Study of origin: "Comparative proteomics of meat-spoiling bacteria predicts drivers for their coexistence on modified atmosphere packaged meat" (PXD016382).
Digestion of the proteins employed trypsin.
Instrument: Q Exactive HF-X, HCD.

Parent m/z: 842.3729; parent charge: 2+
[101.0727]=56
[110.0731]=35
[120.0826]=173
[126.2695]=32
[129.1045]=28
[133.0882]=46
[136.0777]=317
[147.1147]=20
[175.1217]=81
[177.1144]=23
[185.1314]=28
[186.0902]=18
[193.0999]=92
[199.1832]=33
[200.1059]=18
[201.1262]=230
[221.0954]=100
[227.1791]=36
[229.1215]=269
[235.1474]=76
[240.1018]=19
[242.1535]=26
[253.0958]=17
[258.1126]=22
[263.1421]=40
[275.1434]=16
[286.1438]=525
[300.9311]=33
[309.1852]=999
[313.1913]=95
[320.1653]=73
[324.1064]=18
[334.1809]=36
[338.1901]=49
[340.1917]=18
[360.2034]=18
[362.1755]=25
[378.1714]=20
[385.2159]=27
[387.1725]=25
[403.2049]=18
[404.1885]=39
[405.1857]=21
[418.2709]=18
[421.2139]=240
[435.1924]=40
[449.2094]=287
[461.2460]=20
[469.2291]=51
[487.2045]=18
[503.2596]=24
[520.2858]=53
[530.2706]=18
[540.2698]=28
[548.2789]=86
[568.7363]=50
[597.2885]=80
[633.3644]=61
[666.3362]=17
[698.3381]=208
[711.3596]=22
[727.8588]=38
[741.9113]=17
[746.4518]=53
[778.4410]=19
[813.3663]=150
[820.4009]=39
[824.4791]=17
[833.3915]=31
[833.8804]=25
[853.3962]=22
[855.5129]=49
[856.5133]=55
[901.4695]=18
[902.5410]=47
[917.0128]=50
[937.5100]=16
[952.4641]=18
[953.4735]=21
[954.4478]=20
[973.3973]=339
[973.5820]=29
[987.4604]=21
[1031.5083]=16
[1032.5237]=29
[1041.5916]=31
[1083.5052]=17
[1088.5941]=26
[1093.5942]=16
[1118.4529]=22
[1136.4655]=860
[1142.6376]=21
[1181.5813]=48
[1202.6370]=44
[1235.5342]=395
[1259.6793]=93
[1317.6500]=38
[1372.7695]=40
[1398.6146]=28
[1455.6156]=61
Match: DLGYVYC[Carbamidomethyl]DTGAMYR
Confidence: very strong, 99%
PTMs: carbamidomethylation on C7
Chemical formula: C73H106N18O24S2
Intensity explained: 60%
Measured neutral mass: 1682.731 Da
Order taken from the database: D1-L2
Ions assigned: imm Y = 136.0777; y1 = 175.1217; int(GY-CO) = 193.0999; a2 = 201.1262; int(GY) = 221.0954; b2 = 229.1215; int(YV-CO) = 235.1474; int(YV) = 263.1421; b3 = 286.1438; int(GYV) = 320.1653; int(YC[Carbamidomethyl]) = 324.1064; int(LGY) = 334.1809; y2 = 338.1901; a4 = 421.2139; b4 = 449.2094; y3 = 469.2291; y8++ = 487.2045; a5 = 520.2858; b5-H2O = 530.2706; y4 = 540.2698; b5 = 548.2789; y9++ = 568.7363; y5 = 597.2885; y6 = 698.3381; y7 = 813.3663; y8 = 973.3973; y9-H2O = 1118.4529; y9 = 1136.4655; y10 = 1235.5342; y12 = 1455.6156
Likely interfering peptide: LAQLGNDAGVIGASSLAK/2 at m/z 842.98, with y1 = 147.1147; b2 = 185.1314; b3 = 313.1913; y4 = 418.2709; y7 = 633.3644; y8 = 746.4518; y10 = 902.5410; y11 = 973.5820; y14 = 1259.6793; y15 = 1372.7695